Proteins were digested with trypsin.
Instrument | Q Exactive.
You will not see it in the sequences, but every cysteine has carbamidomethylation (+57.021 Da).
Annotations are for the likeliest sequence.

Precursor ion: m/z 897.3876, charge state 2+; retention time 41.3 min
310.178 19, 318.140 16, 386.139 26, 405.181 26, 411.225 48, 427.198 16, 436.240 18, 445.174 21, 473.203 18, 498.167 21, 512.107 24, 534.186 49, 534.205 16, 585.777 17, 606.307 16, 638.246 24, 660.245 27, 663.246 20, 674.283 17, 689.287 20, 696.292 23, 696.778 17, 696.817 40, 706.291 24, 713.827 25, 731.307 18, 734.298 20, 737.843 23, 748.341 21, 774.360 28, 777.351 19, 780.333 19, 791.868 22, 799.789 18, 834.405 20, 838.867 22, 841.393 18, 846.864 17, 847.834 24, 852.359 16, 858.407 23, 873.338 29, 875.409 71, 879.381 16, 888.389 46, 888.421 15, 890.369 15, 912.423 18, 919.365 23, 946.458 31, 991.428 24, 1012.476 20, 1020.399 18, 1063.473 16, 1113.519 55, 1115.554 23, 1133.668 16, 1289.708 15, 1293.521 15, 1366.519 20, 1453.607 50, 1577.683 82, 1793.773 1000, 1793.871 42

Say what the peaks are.
y2 310.18
y3 411.23
b5 534.19
b6-H2O 663.25
b13-NH3(2+) 734.30
y6 774.36
y13-H2O(2+) 780.33
y14(2+) 846.86
y7 875.41
precursor-H2O(2+) 888.39
b8 919.37
y8 1012.48
b9 1020.40
y9 1113.52
b12-NH3 1366.52
y13 1577.68
precursor 1793.77

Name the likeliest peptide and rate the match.
1. TN[Deamidated]GEMFTHTFSETYK (confidence 0.95)